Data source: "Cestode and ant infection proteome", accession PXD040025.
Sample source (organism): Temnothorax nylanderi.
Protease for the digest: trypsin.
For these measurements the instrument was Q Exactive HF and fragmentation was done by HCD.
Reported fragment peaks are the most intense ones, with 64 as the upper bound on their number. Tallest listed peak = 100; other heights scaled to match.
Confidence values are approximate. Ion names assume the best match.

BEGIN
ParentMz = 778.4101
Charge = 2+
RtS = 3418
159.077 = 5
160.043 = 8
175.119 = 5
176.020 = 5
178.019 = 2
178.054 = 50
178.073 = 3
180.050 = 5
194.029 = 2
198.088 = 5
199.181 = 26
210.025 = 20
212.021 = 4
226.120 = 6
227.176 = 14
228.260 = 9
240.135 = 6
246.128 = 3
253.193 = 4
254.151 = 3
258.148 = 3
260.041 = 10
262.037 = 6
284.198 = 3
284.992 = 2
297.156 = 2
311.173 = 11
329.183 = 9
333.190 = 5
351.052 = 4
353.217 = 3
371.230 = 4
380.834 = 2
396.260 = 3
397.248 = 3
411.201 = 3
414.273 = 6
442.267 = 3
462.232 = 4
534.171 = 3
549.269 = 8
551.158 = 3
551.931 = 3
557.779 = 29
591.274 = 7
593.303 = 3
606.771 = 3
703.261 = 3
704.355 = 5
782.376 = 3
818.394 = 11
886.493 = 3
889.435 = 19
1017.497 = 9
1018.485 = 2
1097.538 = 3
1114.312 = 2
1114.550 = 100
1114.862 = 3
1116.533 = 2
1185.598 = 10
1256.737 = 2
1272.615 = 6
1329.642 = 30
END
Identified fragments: y1 +R 175.119, y3 +TG 333.190, y4 +E 462.232, y5 +E 591.274, y6 +L 704.355, y8 +AN 889.435, y9 +Q 1017.497, y10 +P 1114.550, y10++ 557.779, y11 +A 1185.598, y11++ 593.303, y12 +S 1272.615, y13 +G 1329.642, b2 +IL 227.176, b3 +G 284.198, b4 +S 371.230, b5 +A 442.267, y10-NH3++ 549.269, b4-H2O 353.217, a2 199.181, a5 414.273, internal SA 159.077, internal PQ 226.120, internal APQ 297.156, internal LGSA 329.183, internal PQAN 411.201
Best candidate: ILGSAPQANLEETGR
Conf.: 0.99
Modified residues: none
Chemical formula: C65H110N20O24
Precursor mass error: +3.5 ppm
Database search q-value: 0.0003